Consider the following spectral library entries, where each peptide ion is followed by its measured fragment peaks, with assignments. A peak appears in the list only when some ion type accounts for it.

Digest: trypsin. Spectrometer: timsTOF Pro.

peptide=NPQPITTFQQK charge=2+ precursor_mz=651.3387
322.142 [7] b3-H2O
323.133 [24] b3-NH3
340.162 [10] b3
550.298 [14] b5
594.319 [9] y10++
642.826 [9] precursor-NH3++
752.381 [35] b7
865.468 [12] y7
944.500 [8] y8-H2O
962.519 [100] y8
1073.549 [13] y9-NH3
Conf.: secure

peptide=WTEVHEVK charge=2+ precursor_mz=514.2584
348.161 [36] EVH-H2O internal
357.206 [11] y3-H2O
366.173 [39] EVH internal
375.215 [22] y3
512.279 [32] y4
516.238 [12] b4
611.341 [17] y5
653.315 [11] b5
740.384 [42] y6
841.426 [100] y7
881.415 [12] b7
Conf.: secure

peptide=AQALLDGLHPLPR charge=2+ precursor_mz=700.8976
356.227 [19] a4
384.216 [45] b4
385.253 [19] y3
452.755 [14] y8++
482.303 [48] y4
601.351 [18] y11++
619.372 [16] y5
656.863 [17] y12-NH3++
669.350 [14] b7
789.469 [41] y7
904.488 [100] y8
919.488 [30] b9
1017.572 [67] y9
1129.618 [10] b11
Conf.: secure